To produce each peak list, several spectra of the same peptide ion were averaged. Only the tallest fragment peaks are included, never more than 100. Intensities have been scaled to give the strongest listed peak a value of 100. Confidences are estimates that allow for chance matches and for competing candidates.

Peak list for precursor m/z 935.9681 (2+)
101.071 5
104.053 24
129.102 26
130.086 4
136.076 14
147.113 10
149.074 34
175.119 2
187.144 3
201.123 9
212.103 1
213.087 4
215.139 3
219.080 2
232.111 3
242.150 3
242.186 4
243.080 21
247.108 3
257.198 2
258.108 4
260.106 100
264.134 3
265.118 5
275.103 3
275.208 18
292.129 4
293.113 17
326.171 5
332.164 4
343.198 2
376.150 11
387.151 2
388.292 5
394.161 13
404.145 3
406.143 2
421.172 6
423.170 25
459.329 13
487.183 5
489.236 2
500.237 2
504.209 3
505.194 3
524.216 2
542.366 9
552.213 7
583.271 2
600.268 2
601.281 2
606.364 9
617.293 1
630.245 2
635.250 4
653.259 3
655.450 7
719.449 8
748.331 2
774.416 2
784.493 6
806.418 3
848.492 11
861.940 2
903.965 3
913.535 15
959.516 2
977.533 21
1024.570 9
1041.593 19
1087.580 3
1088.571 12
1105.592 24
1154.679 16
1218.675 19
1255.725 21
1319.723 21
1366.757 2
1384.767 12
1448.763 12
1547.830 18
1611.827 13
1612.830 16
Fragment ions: 147.113 is y1 +K, 275.208 is y2 +K, 388.292 is y3 +L, 459.329 is y4 +A, 606.364 is y5 +M(ox), 719.449 is y6 +L, 848.492 is y7 +E, 977.533 is y8 +E, 1105.592 is y9 +Q, 1218.675 is y10 +L, 1319.723 is y11 +T, 1448.763 is y12 +E, 1611.827 is y13 +Y, 806.418 is y13^2, 260.106 is b2 +MQ, 423.170 is b3 +Y, 552.213 is b4 +E, 653.259 is b5 +T, 129.102 is y1-H2O, 130.086 is y1-NH3, 257.198 is y2-H2O, 542.366 is y5-CH4SO, 655.450 is y6-CH4SO, 784.493 is y7-CH4SO, 913.535 is y8-CH4SO, 959.516 is y8-H2O, 1041.593 is y9-CH4SO, 1087.580 is y9-H2O, 1088.571 is y9-NH3, 1154.679 is y10-CH4SO, 1255.725 is y11-CH4SO, 1384.767 is y12-CH4SO, 1547.830 is y13-CH4SO, 774.416 is y13-CH4SO^2, 861.940 is y14-NH3^2, 243.080 is b2-NH3, 406.143 is b3-NH3, 635.250 is b5-H2O, 748.331 is b6-H2O, 232.111 is a2, 524.216 is a4, 903.965 is precursor-CH4SO^2, 187.144 is int(TL-CO), 215.139 is int(TL), 219.080 is int(M(ox)A), 242.150 is int(LQ), 242.186 is int(LK), 258.108 is int(QE), 264.134 is int(QY-CO), 265.118 is int(YE-CO), 275.103 is int(YE-H2O), 292.129 is int(QY), 293.113 is int(YE), 332.164 is int(LM(ox)A), 343.198 is int(TLQ), 376.150 is int(YET-H2O), 387.151 is int(QEE), 394.161 is int(YET), 421.172 is int(QYE), 500.237 is int(LQEE), 101.071 is imm(Q), 104.053 is imm(M), 136.076 is imm(Y), 1612.830 is y13 13C
Proposed peptides: {"MQYETLQEELM(ox)ALKK": "confident"}
PTMs: oxidation on M11
Share of listed intensity explained: 88%
Protein match: Keratin, type I cytoskeletal 9 (KRT9, P35527)
Species: Homo sapiens
Residues whose order the peaks leave open: M1-Q2

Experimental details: Material from Homo sapiens was analysed. The fragments were produced by HCD.